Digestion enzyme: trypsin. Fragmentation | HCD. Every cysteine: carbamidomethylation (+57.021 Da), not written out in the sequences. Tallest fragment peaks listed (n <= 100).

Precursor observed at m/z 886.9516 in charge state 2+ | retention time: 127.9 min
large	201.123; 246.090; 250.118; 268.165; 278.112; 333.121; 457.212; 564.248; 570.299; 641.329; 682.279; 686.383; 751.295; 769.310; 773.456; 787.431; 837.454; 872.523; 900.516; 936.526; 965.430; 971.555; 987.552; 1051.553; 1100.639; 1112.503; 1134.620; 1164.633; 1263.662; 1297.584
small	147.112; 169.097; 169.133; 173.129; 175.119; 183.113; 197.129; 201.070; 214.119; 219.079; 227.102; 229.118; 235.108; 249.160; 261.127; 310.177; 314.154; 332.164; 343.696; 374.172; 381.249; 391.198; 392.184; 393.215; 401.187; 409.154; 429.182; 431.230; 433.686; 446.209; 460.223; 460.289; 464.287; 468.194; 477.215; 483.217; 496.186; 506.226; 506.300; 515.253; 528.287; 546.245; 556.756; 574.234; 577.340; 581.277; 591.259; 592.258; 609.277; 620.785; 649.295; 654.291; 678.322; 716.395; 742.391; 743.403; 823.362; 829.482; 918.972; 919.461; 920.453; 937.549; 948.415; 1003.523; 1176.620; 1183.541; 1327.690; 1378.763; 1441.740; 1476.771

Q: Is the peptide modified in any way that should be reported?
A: Yes - oxidation on M13.

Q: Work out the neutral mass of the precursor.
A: 1771.889 Da, from (m/z − 1.00728) × 2.

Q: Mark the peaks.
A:
147.11,y1
310.18,y2
457.21,y3
570.30,y4
641.33,y5
837.45,y7
936.53,y8
1051.55,y9
1164.63,y10
1327.69,y11
1441.74,y12
201.12,b2
332.16,b3
446.21,b4
609.28,b5
393.22,y3-CH4SO
506.30,y4-CH4SO
773.46,y7-CH4SO
872.52,y8-CH4SO
987.55,y9-CH4SO
1100.64,y10-CH4SO
183.11,b2-H2O
314.15,b3-H2O
429.18,b4-NH3
591.26,b5-H2O
173.13,a2
581.28,a5
268.17,internal PVA
333.12,internal SMN
381.25,internal PVAL
391.20,internal NYL
392.18,internal YLD
409.15,internal MNY
431.23,internal VALM[+15.9949]
496.19,internal SMNY
506.23,internal NYLD
528.29,internal PVALM[+15.9949]

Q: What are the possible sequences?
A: ISMNYLDVPVALM[+15.9949]YK (very high)

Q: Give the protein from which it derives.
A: Outer membrane protein beta-barrel domain-containing protein (B9G79_16855, A0A1Z3NCF5, Bdellovibrio bacteriovorus), residues 99 to 113.

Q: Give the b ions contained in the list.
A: b2, b3, b4 and b5.